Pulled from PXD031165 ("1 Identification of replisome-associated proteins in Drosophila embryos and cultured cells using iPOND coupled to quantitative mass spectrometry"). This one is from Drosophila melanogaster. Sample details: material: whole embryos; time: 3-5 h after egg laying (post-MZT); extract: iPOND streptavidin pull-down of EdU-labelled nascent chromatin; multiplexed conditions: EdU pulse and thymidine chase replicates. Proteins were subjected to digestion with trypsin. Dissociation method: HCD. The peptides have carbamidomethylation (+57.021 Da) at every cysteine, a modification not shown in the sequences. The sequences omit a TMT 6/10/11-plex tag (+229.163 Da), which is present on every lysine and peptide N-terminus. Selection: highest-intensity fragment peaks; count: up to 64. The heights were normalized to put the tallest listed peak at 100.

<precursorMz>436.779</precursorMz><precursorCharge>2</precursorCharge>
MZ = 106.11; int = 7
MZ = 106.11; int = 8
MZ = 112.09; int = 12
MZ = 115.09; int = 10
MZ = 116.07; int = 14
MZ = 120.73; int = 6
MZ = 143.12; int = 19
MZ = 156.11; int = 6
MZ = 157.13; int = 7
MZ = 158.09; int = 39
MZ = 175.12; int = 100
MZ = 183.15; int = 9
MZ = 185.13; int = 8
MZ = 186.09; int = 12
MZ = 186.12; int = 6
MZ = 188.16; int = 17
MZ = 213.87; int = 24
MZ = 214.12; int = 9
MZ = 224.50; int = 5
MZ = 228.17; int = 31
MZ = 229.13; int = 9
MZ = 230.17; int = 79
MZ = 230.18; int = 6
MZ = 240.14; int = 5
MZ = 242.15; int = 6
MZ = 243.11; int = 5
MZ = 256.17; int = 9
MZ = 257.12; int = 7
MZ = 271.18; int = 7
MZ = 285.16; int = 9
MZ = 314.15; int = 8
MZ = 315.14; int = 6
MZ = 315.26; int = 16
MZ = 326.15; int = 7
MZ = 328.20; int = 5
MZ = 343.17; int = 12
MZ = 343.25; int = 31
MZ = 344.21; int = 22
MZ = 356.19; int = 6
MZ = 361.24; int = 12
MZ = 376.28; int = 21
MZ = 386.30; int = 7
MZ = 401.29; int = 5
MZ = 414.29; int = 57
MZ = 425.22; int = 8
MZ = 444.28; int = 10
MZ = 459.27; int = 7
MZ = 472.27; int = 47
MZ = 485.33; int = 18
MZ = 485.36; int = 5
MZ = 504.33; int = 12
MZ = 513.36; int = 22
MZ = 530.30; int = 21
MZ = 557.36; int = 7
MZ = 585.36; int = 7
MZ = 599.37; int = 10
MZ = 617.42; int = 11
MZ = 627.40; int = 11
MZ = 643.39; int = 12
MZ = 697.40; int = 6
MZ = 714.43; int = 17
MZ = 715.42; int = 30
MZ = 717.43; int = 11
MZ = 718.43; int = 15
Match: IAGGAVR
Match probability: 85%
Modified residues: only the fixed ones | Chemical formula: C35[13C]4H70N11[15N]O10 | Monoisotopic mass: 871.5442 Da | Share of listed intensity explained: 42% | Protein: GM13341p (Dmel\CG2100, Q9VNH2) | Protein positions: 92-98 | Taxon: Drosophila melanogaster | Precursor neutral mass: 871.543 Da
Fragment assignments: [(112.09, "imm. R-NH3"), (158.09, "y1-NH3"), (175.12, "y1"), (186.09, "int. AGG"), (230.17, "whole tag"), (257.12, "int. AGGA"), (285.16, "int. GGAV"), (315.26, "a1"), (328.20, "y3-NH3"), (343.25, "b1"), (386.30, "a2"), (414.29, "b2"), (459.27, "y5"), (530.30, "y6"), (599.37, "b5")]